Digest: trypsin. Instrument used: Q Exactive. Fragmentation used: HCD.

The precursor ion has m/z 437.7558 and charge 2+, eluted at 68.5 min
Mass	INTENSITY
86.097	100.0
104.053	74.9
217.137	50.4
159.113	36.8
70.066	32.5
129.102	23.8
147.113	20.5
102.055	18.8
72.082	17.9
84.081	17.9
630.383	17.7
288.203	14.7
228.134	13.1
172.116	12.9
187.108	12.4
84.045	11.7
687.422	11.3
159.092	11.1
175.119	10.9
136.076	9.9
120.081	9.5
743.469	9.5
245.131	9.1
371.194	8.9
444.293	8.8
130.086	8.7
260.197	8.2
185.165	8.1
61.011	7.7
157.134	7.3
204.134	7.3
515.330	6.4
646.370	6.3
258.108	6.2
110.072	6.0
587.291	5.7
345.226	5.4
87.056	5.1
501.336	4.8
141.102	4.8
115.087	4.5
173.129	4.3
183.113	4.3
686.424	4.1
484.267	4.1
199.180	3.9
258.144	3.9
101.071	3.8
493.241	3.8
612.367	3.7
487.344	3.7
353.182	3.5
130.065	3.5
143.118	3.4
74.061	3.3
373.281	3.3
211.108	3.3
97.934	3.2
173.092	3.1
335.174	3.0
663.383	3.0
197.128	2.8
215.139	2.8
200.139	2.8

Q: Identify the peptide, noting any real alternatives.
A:
#1 MLEQIIK	near certain

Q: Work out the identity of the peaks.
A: 86.10 (imm. L/I) | 104.05 (imm. M) | 217.14 (a2) | 129.10 (y1-H2O) | 147.11 (y1) | 102.06 (imm. E) | 84.08 (imm. K-NH3) | 630.38 (y5) | 84.05 (imm. E-H2O) | 743.47 (y6) | 245.13 (b2) | 371.19 (int(LEQ)) | 130.09 (y1-NH3) | 260.20 (y2) | 258.11 (int(EQ)) | 501.34 (y4) | 101.07 (imm. Q) | 612.37 (y5-H2O) | 353.18 (int(LEQ-H2O)) | 373.28 (y3)

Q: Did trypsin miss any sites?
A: No missed sites.

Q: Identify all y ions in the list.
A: y1, y2, y3, y4, y5 and y6.

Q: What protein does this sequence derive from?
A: RNA helicase (NEMVEDRAFT_v1g167719, A7S8H2), residues 209 to 215.

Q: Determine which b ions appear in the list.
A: b2.